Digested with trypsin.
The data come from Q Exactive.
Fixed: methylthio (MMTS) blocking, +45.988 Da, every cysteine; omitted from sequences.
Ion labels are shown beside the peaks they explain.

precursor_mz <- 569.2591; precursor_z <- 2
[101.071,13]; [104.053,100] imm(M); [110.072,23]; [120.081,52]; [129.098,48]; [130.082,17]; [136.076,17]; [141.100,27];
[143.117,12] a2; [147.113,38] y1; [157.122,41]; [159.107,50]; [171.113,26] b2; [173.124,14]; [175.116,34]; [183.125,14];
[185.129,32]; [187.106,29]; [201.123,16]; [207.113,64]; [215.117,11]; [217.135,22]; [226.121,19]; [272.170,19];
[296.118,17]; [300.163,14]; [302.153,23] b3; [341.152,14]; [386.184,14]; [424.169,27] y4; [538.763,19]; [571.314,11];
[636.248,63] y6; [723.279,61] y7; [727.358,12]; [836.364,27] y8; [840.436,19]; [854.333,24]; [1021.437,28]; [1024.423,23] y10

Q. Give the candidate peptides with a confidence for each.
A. LGMLSPDGACK
Posterior probability: 99%
Could also be: none found